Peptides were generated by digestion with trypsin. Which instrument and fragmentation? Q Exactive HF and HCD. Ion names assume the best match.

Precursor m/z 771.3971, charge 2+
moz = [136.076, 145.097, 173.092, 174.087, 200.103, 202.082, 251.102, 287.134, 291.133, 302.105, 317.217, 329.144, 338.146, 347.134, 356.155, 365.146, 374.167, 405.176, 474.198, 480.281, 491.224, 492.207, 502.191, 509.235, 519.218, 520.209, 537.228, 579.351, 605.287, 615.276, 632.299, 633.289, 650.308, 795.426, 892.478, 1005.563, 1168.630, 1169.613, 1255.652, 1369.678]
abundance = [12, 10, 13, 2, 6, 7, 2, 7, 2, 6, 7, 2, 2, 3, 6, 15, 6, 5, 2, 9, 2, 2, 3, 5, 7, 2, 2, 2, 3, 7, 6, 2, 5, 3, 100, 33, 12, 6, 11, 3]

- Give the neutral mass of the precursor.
  Take the m/z, subtract 1.00728, multiply what remains by 2, and you get 1540.780 Da.

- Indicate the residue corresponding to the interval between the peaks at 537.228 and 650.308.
  A difference of 113.080 is observed; it matches leucine or isoleucine (L/I), residue mass 113.084.

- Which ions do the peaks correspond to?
  136.076 → immonium Y
145.097 → a(2)
173.092 → b(2)
174.087 → internal NS-28
202.082 → internal NS
251.102 → internal SY
287.134 → b(3)
317.217 → y(3)
347.134 → internal NSY-18
356.155 → b(4)-18
365.146 → internal NSY
374.167 → b(4)
480.281 → y(4)
509.235 → a(5)
519.218 → b(5)-18
520.209 → b(5)-17
537.228 → b(5)
579.351 → y(5)
632.299 → b(6)-18
633.289 → b(6)-17
650.308 → b(6)
795.426 → y(7)
892.478 → y(8)
1005.563 → y(9)
1168.630 → y(10)
1255.652 → y(11)
1369.678 → y(12)

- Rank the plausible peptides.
  TANSYLPSEVYGLK
Assignment confidence: 0.99

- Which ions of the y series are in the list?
  y3, y4, y5, y7, y8, y9, y10, y11 and y12.

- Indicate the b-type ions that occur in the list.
  b2, b3, b4, b5 and b6.